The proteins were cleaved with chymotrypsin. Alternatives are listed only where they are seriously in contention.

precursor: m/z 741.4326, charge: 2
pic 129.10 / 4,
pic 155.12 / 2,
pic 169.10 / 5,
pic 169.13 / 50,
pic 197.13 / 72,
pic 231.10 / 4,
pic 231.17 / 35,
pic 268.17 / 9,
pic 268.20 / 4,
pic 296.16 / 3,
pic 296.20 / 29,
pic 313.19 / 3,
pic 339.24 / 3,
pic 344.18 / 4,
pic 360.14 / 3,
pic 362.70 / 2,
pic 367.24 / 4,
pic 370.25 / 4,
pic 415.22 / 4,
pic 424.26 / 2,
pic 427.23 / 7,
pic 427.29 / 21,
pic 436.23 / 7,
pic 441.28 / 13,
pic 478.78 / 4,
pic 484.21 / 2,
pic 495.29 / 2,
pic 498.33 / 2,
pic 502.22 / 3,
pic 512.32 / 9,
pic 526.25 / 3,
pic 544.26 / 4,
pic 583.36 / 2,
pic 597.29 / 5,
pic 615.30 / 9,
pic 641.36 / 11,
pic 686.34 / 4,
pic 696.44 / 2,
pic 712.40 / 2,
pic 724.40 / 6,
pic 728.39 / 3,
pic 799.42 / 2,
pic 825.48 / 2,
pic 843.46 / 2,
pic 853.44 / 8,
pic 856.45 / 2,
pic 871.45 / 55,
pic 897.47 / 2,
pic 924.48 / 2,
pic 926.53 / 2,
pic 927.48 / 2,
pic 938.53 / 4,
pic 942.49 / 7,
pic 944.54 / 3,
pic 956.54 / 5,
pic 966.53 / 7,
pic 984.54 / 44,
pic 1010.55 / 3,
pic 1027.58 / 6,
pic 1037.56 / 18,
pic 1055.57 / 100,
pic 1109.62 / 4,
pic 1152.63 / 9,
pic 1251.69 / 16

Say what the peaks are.
231.17: y2, 427.29: y4, 498.33: y5, 370.25: b3, 441.28: b4, 512.32: b5, 641.36: b6, 871.45: b8, 436.23: b8^2, 984.54: b9, 1055.57: b10, 1152.63: b11, 1251.69: b12, 424.26: b4-NH3, 495.29: b5-NH3, 724.40: b7-H2O, 362.70: b7-H2O^2, 853.44: b8-H2O, 427.23: b8-H2O^2, 966.53: b9-H2O, 1037.56: b10-H2O, 843.46: a8, 956.54: a9, 1027.58: a10, 169.10: int(AP), 169.13: int(PV-CO), 197.13: int(PV), 231.10: int(ET), 268.17: int(APV), 296.20: int(PVV), 313.19: int(QLA), 344.18: int(TEL), 360.14: int(ETE), 367.24: int(APVV), 415.22: int(TELA)

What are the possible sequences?
1. KQLAAETELAPVVL (near certain)

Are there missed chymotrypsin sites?
Yes: after L3 and L9 (2 in all).